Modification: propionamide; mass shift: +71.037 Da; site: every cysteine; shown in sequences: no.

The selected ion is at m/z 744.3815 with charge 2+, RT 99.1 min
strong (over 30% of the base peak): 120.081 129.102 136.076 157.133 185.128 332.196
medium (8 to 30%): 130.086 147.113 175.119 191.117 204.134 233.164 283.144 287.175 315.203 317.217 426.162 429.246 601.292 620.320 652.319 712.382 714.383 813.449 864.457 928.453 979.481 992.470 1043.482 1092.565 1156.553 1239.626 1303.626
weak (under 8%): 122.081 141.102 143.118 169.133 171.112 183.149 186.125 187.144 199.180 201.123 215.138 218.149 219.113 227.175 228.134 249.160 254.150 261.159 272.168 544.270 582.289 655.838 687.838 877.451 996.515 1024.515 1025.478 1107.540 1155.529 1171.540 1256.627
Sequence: IAFLDGNTAVM(+15.99)LGK and a sodium ion in place of a proton (+21.982 Da), position not fixed by the fragments - 0.90
Fragment annotation: immonium F at 120.081 | y1-H2O at 129.102 | y1-NH3 at 130.086 | int AV-CO at 143.118 | y1 at 147.113 | a2 at 157.133 | int AV at 171.112 | b2 at 185.128 | y2-H2O at 186.125 | int AF-CO at 191.117 | y2 at 204.134 | int AF at 219.113 | int FL-CO at 233.164 | int FL at 261.159 | y3 at 317.217 | b3 at 332.196 | b5 at 582.289 | y12-CH4SO(2+) at 620.320 | y12(2+) at 652.319 | y13-CH4SO(2+) at 655.838 | y13(2+) at 687.838 | precursor-CH4SO(2+) at 712.382 | y10-CH4SO at 979.481 | a10 at 996.515 | b10 at 1024.515 | y10 at 1043.482 | y11-CH4SO at 1092.565 | b11-CH4SO at 1107.540 | y11 at 1156.553 | b11 at 1171.540 | y12-CH4SO at 1239.626 | y12 at 1303.626

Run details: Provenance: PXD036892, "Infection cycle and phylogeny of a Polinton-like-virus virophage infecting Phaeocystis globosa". Enzyme used for proteolysis: trypsin. Fragmentation | HCD.